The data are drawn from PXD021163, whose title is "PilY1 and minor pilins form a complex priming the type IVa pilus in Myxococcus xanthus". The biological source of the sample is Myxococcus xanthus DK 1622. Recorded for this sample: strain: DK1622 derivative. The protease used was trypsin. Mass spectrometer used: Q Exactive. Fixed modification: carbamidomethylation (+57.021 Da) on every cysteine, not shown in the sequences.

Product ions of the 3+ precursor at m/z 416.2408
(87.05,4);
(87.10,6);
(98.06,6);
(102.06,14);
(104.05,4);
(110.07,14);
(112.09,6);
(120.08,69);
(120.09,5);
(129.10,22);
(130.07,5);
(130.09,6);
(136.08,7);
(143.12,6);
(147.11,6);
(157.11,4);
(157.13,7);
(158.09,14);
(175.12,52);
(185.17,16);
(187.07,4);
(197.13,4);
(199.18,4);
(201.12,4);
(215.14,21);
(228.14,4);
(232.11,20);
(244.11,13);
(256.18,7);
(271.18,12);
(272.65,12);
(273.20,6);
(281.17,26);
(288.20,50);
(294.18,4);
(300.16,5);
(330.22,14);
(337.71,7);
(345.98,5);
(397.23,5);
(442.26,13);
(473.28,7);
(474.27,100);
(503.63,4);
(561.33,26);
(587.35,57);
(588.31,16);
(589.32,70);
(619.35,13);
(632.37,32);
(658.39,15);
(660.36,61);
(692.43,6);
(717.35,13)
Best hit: RVWFALGELR, 99%
PTMs: none | Formula: C59H91N17O13 | Precursor error: +1.9 ppm | Explained intensity: 66% | Backbone bonds with an ion: 7 of 9 | Protein match: Adventurous gliding motility protein AgmK (agmK, Q1D2V1) | Protein positions: 3331-3340 | Protein's organism: Myxococcus xanthus | Measured neutral mass: 1245.701 Da
Marked peaks: 175.12 y1; 288.20 y2; 474.27 y4; 587.35 y5; 294.18 y5 2+; 658.39 y6; 256.18 b2; 442.26 b3; 589.32 b4; 660.36 b5; 157.11 y1-H2O; 158.09 y1-NH3; 271.18 y2-NH3; 561.33 a4; 632.37 a5; 187.07 internal GE; 300.16 internal LGE; 102.06 imm E; 112.09 imm R-NH3; 120.08 imm F